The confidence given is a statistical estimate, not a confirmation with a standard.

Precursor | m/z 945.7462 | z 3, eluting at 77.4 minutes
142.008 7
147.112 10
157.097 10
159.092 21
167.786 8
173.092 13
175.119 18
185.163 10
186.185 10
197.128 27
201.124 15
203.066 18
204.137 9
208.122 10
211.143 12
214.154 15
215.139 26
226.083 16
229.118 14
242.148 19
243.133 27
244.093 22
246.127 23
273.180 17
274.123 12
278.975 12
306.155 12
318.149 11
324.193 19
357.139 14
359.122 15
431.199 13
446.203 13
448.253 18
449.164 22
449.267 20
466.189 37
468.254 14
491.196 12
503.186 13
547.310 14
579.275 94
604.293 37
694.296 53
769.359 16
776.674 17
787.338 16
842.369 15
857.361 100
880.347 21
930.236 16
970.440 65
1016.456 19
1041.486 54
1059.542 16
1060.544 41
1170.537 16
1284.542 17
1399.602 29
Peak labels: 175.12: y(1)+, 306.16: y(2)+, 466.19: y(3)+, 579.28: y(4)+, 694.30: y(5)+, 857.36: y(6)+, 970.44: y(7)+, 1041.49: y(8)+, 1170.54: y(9)+, 1399.60: y(11)+, 242.15: b(2)+, 1016.46: b(9)+, 449.16: y(3)-NH3+, 324.19: b(3)-NH3+, 214.15: a(2)+, 201.12: int(VE-CO), 203.07: int(SD), 226.08: int(EN-H2O), 229.12: int(VE), 244.09: int(EN), 246.13: int(C(cam)I-CO), 274.12: int(C(cam)I), 359.12: int(DNE)
Hits:
1. QLVENSDETFC(cam)IDNEALYDIC(cam)MR (99%)
Formula: C118H183N31O44S3
Monoisotopic mass: 2834.2197 Da
Error: -1.0 ppm
Observed mass: 2834.217 Da
Residues whose order the peaks leave open: Q1-L2, V3-T9, F10-I12, D13-N14

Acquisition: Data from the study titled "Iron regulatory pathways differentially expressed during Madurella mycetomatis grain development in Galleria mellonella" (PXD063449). Species sampled: Madurella mycetomatis. Sample conditions: strain: MM55; material: mycelia; treatment: iron limitation; time: 7 days; medium: iron-deplete yeast nitrogen base with glucose and glutamine, pH 6.5; extract: SDS lysate, FASP tryptic digest. Enzymatic digestion was performed using trypsin. Fragment spectra were generated by HCD and measured on Q Exactive.